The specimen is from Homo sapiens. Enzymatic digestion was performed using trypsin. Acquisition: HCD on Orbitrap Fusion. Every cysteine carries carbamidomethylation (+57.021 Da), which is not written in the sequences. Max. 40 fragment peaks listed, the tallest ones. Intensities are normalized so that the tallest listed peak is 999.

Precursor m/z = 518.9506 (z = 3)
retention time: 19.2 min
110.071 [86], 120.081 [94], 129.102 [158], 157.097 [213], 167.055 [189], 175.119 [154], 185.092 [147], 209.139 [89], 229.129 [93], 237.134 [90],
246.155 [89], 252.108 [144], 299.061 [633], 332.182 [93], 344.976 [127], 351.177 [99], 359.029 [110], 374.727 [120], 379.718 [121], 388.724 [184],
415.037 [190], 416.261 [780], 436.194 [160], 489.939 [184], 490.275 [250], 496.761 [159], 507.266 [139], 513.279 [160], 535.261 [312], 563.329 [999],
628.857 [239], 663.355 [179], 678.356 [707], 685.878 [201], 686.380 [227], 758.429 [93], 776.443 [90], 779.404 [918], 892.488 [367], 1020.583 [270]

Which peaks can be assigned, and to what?
imm H 110.071 | imm F 120.081 | a2+ 157.097 | y1+ 175.119 | b2+ 185.092 | int. HV-CO 209.139 | y2-NH3+ 229.129 | int. HV 237.134 | y2+ 246.155 | int. NH 252.108 | b6++ 332.182 | int. NHV 351.177 | b7-H2O++ 379.718 | b7++ 388.724 | y4+ 416.261 | b4+ 436.194 | y13+++ 489.939 | y13+++ isotope 490.275 | b9++ 496.761 | a5+ 507.266 | p-NH3+++ 513.279 | b5+ 535.261 | y5+ 563.329 | y11++ 628.857 | b6+ 663.355 | y6+ 678.356 | y12++ 685.878 | y12++ isotope 686.380 | b7-H2O+ 758.429 | b7+ 776.443 | y7+ 779.404 | y8+ 892.488 | y9+ 1020.583

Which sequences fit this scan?
1) SPNHVKITDFGLAR 99%